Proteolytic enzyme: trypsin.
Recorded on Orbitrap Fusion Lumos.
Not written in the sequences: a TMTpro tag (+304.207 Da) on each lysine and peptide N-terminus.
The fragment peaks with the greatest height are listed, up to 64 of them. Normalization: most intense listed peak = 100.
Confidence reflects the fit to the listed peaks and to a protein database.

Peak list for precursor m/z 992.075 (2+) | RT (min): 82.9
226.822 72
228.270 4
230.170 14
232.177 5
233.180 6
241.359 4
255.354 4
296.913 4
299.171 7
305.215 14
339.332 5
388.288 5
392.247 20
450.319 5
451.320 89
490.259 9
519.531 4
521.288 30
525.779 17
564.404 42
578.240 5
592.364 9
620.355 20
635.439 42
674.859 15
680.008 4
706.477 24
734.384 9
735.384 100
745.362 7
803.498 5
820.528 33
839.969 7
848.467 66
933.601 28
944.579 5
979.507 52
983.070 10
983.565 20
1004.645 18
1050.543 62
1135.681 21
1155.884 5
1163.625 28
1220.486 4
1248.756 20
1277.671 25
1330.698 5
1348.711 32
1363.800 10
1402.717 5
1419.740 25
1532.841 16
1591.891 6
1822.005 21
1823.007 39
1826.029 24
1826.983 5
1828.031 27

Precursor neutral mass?
1982.135 Da. Working: subtract the proton mass 1.00728 from the m/z, then multiply by 2.

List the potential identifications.
SEVDIMALNAAIK
Probability: 0.99
Other possibilities: n/a

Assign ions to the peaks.
451.320 (y1); 564.404 (y2); 635.439 (y3); 706.477 (y4); 820.528 (y5); 933.601 (y6); 1004.645 (y7); 1135.681 (y8); 1248.756 (y9); 1363.800 (y10); 1591.891 (y12); 392.247 (b1); 521.288 (b2); 620.355 (b3); 735.384 (b4); 848.467 (b5); 979.507 (b6); 1050.543 (b7); 1163.625 (b8); 1277.671 (b9); 1348.711 (b10); 1419.740 (b11); 1532.841 (b12); 803.498 (y5-NH3); 1330.698 (b10-H2O); 1402.717 (b11-NH3); 592.364 (a3); 983.070 (precursor-H2O²⁺); 983.565 (precursor-NH3²⁺); 299.171 (internal-ALN); 305.215 (whole tag)

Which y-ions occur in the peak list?
y1, y2, y3, y4, y5, y6, y7, y8, y9, y10 and y12.

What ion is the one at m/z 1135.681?
The signal at m/z 1135.681 is annotated y8: the last 8 residues (MALNAAIK), charge 1+.

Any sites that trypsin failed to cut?
No site was missed.

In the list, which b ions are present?
b1, b2, b3, b4, b5, b6, b7, b8, b9, b10, b11 and b12.